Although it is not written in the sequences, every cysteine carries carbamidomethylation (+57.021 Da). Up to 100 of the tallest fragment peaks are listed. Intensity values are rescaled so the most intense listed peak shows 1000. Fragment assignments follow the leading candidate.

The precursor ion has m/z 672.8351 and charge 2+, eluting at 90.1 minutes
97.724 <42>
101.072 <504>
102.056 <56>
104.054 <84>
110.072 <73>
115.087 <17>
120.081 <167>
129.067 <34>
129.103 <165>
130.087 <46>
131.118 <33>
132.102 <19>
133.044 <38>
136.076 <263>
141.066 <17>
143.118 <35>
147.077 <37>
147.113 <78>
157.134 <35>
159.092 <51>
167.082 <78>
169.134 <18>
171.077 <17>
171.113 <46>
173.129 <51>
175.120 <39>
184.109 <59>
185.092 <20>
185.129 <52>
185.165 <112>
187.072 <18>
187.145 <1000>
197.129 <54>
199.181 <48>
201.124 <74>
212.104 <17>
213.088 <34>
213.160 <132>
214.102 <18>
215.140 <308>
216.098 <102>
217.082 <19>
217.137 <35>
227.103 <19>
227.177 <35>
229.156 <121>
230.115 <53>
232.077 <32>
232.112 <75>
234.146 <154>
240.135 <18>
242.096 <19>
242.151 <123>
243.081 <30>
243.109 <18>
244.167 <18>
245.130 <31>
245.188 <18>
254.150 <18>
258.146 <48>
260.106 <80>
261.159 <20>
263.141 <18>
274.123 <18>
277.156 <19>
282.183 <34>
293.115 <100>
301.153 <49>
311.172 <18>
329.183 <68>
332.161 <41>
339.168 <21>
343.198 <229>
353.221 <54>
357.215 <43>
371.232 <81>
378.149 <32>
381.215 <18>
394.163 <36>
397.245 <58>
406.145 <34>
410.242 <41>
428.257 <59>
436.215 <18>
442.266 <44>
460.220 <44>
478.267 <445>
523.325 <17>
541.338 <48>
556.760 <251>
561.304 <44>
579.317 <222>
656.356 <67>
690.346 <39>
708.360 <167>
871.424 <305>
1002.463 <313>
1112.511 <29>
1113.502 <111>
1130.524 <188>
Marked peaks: 147.11 -> y1 | 234.15 -> y2 | 381.22 -> y3 | 478.27 -> y4 | 579.32 -> y5 | 708.36 -> y6 | 871.42 -> y7 | 436.22 -> y7^2+ | 1002.46 -> y8 | 1130.52 -> y9 | 215.14 -> b2 | 343.20 -> b3 | 129.10 -> y1-18 | 130.09 -> y1-17 | 561.30 -> y5-18 | 690.35 -> y6-18 | 1112.51 -> y9-18 | 1113.50 -> y9-17 | 556.76 -> y9-18^2+ | 197.13 -> b2-18 | 187.15 -> a2 | 232.11 -> int QM-28 | 242.15 -> int LQ | 245.13 -> int PF | 260.11 -> int QM | 293.12 -> int YE | 332.16 -> int PFS | 394.16 -> int YET | 101.07 -> Q immonium | 102.06 -> E immonium | 104.05 -> M immonium | 120.08 -> F immonium | 136.08 -> Y immonium
Sequence: TLQMYETPFSK (confidence 99%)
PTMs: none | Chemical formula: C61H93N13O19S | Calculated monoisotopic mass: 1343.6431 Da | Precursor error: +9.3 ppm | Share of listed intensity explained: 68% | From protein: Uncharacterized protein (NEMVEDRAFT_v1g243682, A7S917)

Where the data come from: Sample species: Nematostella vectensis. Recorded for this sample: material: whole polyps (3 females pooled); strain: North Carolina population; treatment: control (20 °C, normal conditions). Digestion protease: trypsin. The peptide ions were fragmented by HCD; the mass spectrometer was Q Exactive.